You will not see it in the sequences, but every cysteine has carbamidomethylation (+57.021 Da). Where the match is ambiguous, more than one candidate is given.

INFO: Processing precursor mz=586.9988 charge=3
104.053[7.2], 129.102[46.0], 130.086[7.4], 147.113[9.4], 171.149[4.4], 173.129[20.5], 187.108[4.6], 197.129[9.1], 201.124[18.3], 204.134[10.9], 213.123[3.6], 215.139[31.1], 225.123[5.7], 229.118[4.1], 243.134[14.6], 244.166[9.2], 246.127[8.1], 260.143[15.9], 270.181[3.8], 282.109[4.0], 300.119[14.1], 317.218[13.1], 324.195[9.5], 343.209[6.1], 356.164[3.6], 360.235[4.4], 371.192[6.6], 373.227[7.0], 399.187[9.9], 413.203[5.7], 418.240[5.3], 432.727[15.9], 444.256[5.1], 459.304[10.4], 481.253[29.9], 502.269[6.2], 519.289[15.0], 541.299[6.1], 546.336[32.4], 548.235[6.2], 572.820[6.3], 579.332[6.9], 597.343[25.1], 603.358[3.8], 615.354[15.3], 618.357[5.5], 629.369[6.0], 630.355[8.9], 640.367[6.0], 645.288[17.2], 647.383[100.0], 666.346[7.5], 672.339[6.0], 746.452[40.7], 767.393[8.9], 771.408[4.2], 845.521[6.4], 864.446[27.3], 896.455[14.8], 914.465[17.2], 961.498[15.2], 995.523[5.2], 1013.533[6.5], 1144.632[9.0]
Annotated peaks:
- 147.11: y1 +K
- 204.13: y2 +G
- 360.24: y3 +R
- 459.30: y4 +V
- 546.34: y5 +S
- 647.38: y6 +T
- 324.20: y6^2+
- 746.45: y7 +V
- 845.52: y8 +V
- 1144.63: y11 +PSD
- 572.82: y11^2+
- 243.13: b2 +EL
- 502.27: b4 +MK
- 615.35: b5 +L
- 914.47: b8 +PSD
- 1013.53: b9 +V
- 129.10: y1-H2O
- 130.09: y1-NH3
- 187.11: y2-NH3
- 343.21: y3-NH3
- 630.36: y6-NH3
- 225.12: b2-H2O
- 356.16: b3-H2O
- 597.34: b5-H2O
- 896.46: b8-H2O
- 995.52: b9-H2O
- 215.14: a2
- 173.13: VT-CO internal
- 201.12: VT internal
- 260.14: MK internal
- 282.11: PSD-H2O internal
- 300.12: PSD internal
- 373.23: LMK internal
- 399.19: PSDV internal
- 413.20: LPSD internal
- 444.26: TSVR internal
- 104.05: imm(M)
Proposed sequence: ELMKLPSDVVTSVRGK
Estimated confidence: firm
PTMs: none
Monoisotopic mass: 1757.9710 Da
Error: +2.1 ppm
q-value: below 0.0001
Protein match: Ornithine aminotransferase, mitochondrial (Oat, P29758)
Protein positions: 359-374
Residues the ladder does not order: E1-L2, M3-K4, P6-D8

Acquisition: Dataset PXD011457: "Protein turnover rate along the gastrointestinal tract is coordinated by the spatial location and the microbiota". Sample source (organism): Mus musculus. Sample conditions: fraction: SAX fraction pH 11. Digest: trypsin. Fragmentation was carried out by HCD.